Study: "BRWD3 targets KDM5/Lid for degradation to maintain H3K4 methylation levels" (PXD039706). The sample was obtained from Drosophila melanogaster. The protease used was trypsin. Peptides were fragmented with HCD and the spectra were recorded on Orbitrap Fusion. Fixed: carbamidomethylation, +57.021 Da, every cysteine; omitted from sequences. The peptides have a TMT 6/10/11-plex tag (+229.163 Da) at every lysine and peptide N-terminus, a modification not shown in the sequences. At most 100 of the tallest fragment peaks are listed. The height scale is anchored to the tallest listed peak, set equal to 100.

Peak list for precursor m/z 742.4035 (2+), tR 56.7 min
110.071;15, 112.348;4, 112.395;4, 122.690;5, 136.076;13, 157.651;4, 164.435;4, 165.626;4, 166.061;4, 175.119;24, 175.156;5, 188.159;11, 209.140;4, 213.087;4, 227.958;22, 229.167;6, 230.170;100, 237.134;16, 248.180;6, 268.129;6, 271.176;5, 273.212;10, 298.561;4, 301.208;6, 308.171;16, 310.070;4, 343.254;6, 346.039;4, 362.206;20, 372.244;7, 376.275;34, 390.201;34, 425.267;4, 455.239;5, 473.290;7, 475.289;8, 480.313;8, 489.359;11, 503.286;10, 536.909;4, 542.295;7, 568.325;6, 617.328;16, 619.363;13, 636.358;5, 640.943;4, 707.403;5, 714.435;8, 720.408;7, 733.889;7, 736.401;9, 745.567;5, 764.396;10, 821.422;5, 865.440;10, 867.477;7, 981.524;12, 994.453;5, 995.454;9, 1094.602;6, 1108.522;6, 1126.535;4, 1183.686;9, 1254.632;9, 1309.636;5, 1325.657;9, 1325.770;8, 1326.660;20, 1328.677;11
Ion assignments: 376.275 (y1+) | 619.363 (y3+) | 720.408 (y4+) | 867.477 (y5+) | 981.524 (y6+) | 1094.602 (y7+) | 390.201 (b1+) | 503.286 (b2+) | 617.328 (b3+) | 764.396 (b4+) | 865.440 (b5+) | 1108.522 (b7+) | 362.206 (a1+) | 475.289 (a2+) | 736.401 (a4+) | 733.889 (parent-NH3++) | 230.170 (intact tag)
First choice: CINFTNEK (firm)
Mods: only the fixed ones
Formula: C59[13C]8H108N14[15N]2O19S
Precursor mass error: +1.2 ppm
Matched intensity: 44%
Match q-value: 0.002
Order taken from the database: N6-E7